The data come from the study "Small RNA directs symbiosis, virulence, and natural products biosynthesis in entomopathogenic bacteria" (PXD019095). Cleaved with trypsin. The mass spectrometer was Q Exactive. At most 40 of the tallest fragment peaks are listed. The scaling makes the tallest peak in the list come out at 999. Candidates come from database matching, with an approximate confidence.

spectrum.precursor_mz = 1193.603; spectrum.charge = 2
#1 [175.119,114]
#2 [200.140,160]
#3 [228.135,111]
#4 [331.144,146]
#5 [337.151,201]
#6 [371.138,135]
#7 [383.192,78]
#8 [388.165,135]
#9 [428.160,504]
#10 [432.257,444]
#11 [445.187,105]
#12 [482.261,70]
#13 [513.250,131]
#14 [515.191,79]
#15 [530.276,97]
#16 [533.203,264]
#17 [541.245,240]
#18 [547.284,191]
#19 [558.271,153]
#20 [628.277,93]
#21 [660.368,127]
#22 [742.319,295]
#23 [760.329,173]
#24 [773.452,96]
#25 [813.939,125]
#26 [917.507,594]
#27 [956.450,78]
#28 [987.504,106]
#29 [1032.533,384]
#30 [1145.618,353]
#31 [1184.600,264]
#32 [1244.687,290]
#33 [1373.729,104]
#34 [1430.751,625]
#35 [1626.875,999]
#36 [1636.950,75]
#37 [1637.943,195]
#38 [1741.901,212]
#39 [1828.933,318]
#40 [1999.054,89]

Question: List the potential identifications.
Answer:
1. QVC[+57.0215]GLSDPVGEVIDGSLLDSGLR | very high, 99%

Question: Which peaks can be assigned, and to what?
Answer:
y1 175.119
a2 200.140
b2 228.135
int. C[+57.0215]GL 331.144
b3-NH3 371.138
int. PVGE 383.192
b3 388.165
b4-NH3 428.160
y4 432.257
b4 445.187
int. PVGEV 482.261
a5 530.276
b5-NH3 541.245
y5 547.284
b5 558.271
b6-NH3 628.277
y6 660.368
b7-H2O 742.319
b7 760.329
y7 773.452
y16(2+) 813.939
y9 917.507
b9 956.450
y10 1032.533
y11 1145.618
parent-H2O(2+) 1184.600
y12 1244.687
y13 1373.729
y14 1430.751
y16 1626.875
y17 1741.901
y18 1828.933
y20 1999.054

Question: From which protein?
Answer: Gamma-glutamyl phosphate reductase (proA, Q7N7B1), residues 82 to 104.